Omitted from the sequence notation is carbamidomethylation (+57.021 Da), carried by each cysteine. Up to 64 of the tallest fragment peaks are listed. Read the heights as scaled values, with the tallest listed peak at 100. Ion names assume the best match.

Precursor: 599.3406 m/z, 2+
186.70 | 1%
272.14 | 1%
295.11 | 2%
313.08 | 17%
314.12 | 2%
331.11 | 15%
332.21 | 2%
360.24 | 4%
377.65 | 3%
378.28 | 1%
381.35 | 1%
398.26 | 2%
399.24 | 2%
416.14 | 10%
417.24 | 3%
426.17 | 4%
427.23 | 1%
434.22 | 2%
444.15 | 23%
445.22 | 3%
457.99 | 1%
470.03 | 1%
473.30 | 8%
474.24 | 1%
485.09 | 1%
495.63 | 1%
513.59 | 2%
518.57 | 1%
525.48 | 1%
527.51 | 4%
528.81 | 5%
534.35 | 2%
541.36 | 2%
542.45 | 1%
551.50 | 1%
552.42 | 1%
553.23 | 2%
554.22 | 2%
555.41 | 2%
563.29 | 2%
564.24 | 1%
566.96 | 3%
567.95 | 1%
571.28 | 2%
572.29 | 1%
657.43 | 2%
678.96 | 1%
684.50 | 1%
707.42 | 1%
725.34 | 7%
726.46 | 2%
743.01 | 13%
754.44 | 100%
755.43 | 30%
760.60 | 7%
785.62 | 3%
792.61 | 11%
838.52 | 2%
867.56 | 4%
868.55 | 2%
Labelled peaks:
313.08 → b3-H2O
331.11 → b3
360.24 → y3
377.65 → y7^2+
416.14 → a4
426.17 → b4-H2O
427.23 → b4-H2O M+1
444.15 → b4
445.22 → b4 M+1
473.30 → y4
474.24 → y4 M+1
527.51 → y9^2+
657.43 → y6
725.34 → b7
726.46 → b7 M+1
754.44 → y7
755.43 → y7 M+1
838.52 → b8
867.56 → y8
868.55 → y8 M+1
Proposed peptide: GSWLPALINAR - 99%
Modifications: none
Molecular formula: C55H88N16O14
Theoretical neutral mass: 1196.6666 Da
Error: +0.0 ppm
Explained intensity: 72%
Protein's organism: Trypanosoma cruzi
Residues whose order the peaks leave open: G1-S2, A6-L7, N9-R11

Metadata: Material from Trypanosoma cruzi Dm28c was analysed. Conditions of this sample: strain: Dm28c; genotype: wild type. Protease used: trypsin. The mass spectrometer used for acquisition was LTQ Orbitrap XL ETD. The fragment scans are low resolution (about ±0.5 m/z).